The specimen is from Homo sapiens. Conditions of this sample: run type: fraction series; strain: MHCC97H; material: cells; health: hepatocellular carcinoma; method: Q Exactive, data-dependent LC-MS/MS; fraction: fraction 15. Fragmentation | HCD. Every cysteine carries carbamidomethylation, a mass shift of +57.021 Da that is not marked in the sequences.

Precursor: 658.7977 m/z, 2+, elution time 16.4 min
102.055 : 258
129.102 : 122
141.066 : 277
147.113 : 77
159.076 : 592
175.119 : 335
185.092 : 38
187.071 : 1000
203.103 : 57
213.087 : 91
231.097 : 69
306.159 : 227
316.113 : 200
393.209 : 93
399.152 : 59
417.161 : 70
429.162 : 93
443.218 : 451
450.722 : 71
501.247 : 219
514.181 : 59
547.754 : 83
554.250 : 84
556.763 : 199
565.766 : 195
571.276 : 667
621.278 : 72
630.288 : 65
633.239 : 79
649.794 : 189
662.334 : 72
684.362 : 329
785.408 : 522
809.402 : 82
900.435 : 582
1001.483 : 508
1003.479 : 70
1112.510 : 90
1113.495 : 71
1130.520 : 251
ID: GEETDTIQHMR, 99%
Theoretical neutral mass: 1315.5827 Da | Error: -1.4 ppm | Matched intensity: 89% | Backbone bonds with an ion: 10 of 10 | Protein match: Carnitine O-palmitoyltransferase 1, liver isoform (CPT1A, P50416) | Residues: 319-329 | Protein's organism: Homo sapiens | Stretches of unproven order: none
Peak annotations:
- b2+, 187.07
- y4+, 571.28
- a2+, 159.08
- y7+, 900.44
- y6+, 785.41
- y8+, 1001.48
- y3+, 443.22
- y1+, 175.12
- y5+, 684.36
- Imm-E, 102.06
- y9+, 1130.52
- y2+, 306.16
- y8++, 501.25
- b3+, 316.11
- y9-H2O++, 556.76
- y9++, 565.77
- precursor-H2O++, 649.79
- y6++, 393.21
- int ET-H2O, 213.09
- y9-H2O+, 1112.51
- y4-NH3+, 554.25
- b6+, 633.24
- y10-H2O++, 621.28
- y7++, 450.72
- y9-NH3+, 1113.50
- b4+, 417.16
- int ET, 231.10
- y10++, 630.29
- b4-H2O+, 399.15
- b5-H2O+, 514.18
- int ET-CO, 203.10